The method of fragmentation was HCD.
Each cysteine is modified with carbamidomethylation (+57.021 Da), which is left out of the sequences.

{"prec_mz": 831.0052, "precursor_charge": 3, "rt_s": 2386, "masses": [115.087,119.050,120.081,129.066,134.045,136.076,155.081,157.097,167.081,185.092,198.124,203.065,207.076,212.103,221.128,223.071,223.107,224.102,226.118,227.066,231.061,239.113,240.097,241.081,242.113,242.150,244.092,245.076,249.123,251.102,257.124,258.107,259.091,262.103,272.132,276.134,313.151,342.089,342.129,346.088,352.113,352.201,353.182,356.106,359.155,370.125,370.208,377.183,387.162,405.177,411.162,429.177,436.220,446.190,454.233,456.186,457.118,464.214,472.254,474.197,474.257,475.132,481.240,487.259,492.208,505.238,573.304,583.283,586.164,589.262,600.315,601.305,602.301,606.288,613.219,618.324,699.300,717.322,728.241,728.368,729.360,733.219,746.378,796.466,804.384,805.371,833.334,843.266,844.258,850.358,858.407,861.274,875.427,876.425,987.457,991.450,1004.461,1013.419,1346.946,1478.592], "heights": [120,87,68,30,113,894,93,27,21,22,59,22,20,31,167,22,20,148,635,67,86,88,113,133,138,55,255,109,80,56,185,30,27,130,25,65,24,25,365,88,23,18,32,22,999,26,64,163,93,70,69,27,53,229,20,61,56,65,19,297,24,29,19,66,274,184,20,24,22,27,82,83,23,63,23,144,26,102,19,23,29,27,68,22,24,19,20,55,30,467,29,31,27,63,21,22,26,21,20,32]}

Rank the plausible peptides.
#1 TFQQIQEEEDDDYPGSYSPQD	99%

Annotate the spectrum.
y3+ at 359.155; immonium Y at 136.076; int(PQ) at 226.118; y8+ at 850.358; y3-NH3+ at 342.129; int(PGSYS) at 492.208; y2-H2O+ at 244.092; y4+ at 446.190; int(QQ) at 257.124; b4+ at 505.238; a2+ at 221.128; b3+ at 377.183; int(PGS-H2O) at 224.102; b5+ at 618.324; int(PGS) at 242.113; int(EE-H2O) at 241.081; y2+ at 262.103; y1+ at 134.045; int(QE-H2O) at 240.097; y2-NH3+ at 245.076; int(PG) at 155.081; int(DDD) at 346.088; int(DD) at 231.061; b5-H2O+ at 600.315; b2+ at 249.123; int(YPGS) at 405.177; immonium F at 120.081; b6+ at 746.378; int(FQ) at 276.134; int(QQI) at 370.208; int(PQ-CO) at 198.124; int(SY) at 251.102; int(QI) at 242.150; b12+ at 1478.592; int(QE) at 258.107; b6-NH3+ at 729.360; b7-NH3+ at 858.407; int(EDDD) at 475.132; int(SP-CO) at 157.097; int(PGSYSP) at 589.262; int(EE) at 259.091; b7+ at 875.427; b8+ at 1004.461; int(SPQ) at 313.151; b6-H2O+ at 728.368; int(SP) at 185.092; int(DD-CO) at 203.065; y9+ at 1013.419; int(SP-H2O) at 167.081; y8-NH3+ at 833.334; int(SY-CO) at 223.107

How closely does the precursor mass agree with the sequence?
The calculated value is m/z 831.0067, and the resulting error is -1.8 ppm.